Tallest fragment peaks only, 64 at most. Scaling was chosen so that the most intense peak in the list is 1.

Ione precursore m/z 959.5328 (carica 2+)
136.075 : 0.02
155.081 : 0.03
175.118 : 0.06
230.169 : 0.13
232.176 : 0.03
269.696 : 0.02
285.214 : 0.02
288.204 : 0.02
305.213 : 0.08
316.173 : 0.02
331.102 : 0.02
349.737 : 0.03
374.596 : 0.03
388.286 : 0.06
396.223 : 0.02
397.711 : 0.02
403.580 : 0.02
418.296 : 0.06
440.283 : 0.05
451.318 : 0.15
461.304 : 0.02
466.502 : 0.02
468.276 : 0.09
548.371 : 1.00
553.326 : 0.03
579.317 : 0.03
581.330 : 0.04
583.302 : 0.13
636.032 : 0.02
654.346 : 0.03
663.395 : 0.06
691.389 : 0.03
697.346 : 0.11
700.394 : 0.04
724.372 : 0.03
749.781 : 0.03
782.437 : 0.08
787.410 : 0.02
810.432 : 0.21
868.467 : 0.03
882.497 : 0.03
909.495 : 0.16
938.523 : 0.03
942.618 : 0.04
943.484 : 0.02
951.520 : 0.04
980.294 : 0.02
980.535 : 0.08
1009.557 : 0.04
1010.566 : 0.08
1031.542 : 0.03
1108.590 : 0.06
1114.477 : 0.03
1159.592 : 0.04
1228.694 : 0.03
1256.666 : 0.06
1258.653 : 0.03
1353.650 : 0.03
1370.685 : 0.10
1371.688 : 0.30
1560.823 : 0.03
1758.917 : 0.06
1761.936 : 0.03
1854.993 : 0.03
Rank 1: (+304.21)-YDNLVAQFDPK(+304.21)
Match confidence: 99%
Modifications: a TMTpro tag on the N-terminus and a TMTpro tag on K11
Elemental formula: C76[13C]14H138N16[15N]4O25
Monoisotopic mass: 1917.0493 Da
Error: +0.9 ppm
Matched intensity: 57%
Cleavages seen: 10 of 10
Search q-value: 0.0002
Protein match: Histidine--tRNA ligase, mitochondrial (Hars2, Q99KK9)
Organism: Mus musculus
Order not shown by the fragments: none
What each peak is: {"Imm-Y": 136.075, "whole tag": 305.213, "a1": 440.283, "y1": 451.318, "b1": 468.276, "y2": 548.371, "b2": 583.302, "y3": 663.395, "b3": 697.346, "a4": 782.437, "b4": 810.432, "b5": 909.495, "y5": 938.523, "b6": 980.535, "y6": 1009.557, "b7": 1108.590, "b9-NH3": 1353.650, "b9": 1370.685}

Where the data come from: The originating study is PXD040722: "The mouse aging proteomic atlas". organism=Mus musculus. Digestion enzyme: trypsin. Mass spectrometer: Orbitrap Fusion Lumos.